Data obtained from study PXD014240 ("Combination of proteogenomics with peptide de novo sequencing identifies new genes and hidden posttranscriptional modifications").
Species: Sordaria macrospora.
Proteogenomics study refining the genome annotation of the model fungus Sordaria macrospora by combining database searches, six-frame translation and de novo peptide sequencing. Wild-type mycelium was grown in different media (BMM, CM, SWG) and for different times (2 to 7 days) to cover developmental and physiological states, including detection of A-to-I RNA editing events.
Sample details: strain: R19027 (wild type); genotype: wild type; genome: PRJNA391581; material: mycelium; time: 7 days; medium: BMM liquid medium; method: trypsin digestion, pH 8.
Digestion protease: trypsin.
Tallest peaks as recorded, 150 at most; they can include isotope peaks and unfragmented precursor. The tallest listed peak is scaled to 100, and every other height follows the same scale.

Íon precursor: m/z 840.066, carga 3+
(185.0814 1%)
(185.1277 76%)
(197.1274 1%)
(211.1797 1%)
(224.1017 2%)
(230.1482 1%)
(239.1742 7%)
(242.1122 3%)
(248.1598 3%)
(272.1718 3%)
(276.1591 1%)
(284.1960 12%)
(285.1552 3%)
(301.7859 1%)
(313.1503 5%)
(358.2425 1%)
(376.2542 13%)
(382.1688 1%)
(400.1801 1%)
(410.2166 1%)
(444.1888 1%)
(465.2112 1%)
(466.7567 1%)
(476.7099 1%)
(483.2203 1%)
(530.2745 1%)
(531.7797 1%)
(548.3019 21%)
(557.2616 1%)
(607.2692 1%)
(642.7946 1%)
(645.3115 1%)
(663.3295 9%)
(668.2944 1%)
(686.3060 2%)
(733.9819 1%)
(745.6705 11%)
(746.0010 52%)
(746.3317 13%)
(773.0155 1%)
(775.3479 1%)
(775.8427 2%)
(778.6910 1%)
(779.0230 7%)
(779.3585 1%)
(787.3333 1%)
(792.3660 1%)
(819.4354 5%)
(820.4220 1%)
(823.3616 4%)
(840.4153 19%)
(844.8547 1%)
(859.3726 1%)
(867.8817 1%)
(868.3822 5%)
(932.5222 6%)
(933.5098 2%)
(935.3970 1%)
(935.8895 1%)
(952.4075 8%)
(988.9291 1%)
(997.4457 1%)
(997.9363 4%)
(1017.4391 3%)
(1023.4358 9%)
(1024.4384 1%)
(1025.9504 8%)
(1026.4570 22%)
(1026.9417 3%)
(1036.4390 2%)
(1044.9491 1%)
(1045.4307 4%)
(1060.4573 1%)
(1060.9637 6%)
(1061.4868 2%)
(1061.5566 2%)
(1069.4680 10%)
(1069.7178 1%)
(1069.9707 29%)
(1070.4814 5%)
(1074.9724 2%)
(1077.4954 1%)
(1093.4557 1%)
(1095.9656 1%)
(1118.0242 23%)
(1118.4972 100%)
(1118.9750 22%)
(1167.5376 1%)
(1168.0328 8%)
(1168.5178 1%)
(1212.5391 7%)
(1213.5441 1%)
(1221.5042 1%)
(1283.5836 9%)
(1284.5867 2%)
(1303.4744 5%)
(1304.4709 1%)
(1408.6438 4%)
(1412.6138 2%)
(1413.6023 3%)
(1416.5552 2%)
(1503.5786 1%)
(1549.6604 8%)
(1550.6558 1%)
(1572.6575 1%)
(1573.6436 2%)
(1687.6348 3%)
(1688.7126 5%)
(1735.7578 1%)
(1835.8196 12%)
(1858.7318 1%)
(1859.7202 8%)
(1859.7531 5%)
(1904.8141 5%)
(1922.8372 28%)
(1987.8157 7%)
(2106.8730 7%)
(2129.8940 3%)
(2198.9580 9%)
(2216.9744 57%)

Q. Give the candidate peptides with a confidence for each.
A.
* AIVPSGASTGQHEAC(triox)ELRDGDKTK - 0.90

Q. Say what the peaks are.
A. {"185.1277": "b2", "197.1274": "internal-VP", "224.1017": "internal-PSG-H2O", "230.1482": "y2-H2O", "242.1122": "internal-PSG", "248.1598": "y2", "284.1960": "b3", "313.1503": "internal-PSGA", "358.2425": "y3-H2O", "376.2542": "y3", "400.1801": "internal-PSGAS", "410.2166": "y7++", "466.7567": "y8++", "548.3019": "y5", "645.3115": "y6-H2O", "663.3295": "y6", "745.6705": "y21+++", "775.3479": "y13++", "778.6910": "y22+++", "819.4354": "y7", "859.3726": "y15-NH3++", "867.8817": "y15++", "932.5222": "y8", "988.9291": "y18-NH3++", "997.4457": "y18++", "1017.4391": "y19-NH3++", "1025.9504": "y19++", "1060.4573": "y20-H2O++", "1060.9637": "y20-NH3++", "1061.5566": "y9", "1069.4680": "y20++", "1167.5376": "y22++", "1212.5391": "y10", "1213.5441": "y10 iso1", "1283.5836": "y11", "1284.5867": "y11 iso1", "1412.6138": "y12", "1549.6604": "y13", "1550.6558": "y13 iso1", "1835.8196": "y16", "1904.8141": "y17-H2O", "1922.8372": "y17", "2216.9744": "y21-H2O"}